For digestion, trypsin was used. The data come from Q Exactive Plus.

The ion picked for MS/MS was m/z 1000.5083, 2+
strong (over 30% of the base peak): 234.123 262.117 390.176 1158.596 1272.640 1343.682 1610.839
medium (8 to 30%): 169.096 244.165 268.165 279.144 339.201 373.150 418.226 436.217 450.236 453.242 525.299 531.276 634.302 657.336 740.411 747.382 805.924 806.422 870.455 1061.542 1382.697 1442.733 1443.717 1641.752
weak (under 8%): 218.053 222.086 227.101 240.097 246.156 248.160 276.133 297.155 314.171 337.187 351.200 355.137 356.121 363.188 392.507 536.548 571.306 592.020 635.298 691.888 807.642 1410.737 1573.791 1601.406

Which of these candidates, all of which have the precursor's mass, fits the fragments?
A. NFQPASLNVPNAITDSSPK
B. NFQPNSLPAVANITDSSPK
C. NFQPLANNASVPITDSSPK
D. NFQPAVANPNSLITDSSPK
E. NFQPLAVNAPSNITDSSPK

Chosen: D (NFQPAVANPNSLITDSSPK).

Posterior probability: 99%
Ion assignments:
y16	1610.84
y11	1158.60
b3	390.18
y13	1343.68
a2	234.12
y12	1272.64
b2	262.12
y6	634.30
y16 2+ iso1	806.42
int(PA)	169.10
int(PAV)	268.17
y16 2+	805.92
int(PAVAN)	453.24
y4	418.23
y14	1442.73
y2	244.17
y7	747.38
y10 2+	531.28
b3-NH3	373.15
b6	657.34
int(PAVA)	339.20
int(PNSLI)	525.30
y10	1061.54
int(FQ)	276.13
int(QPA)	297.16
y3-NH3	314.17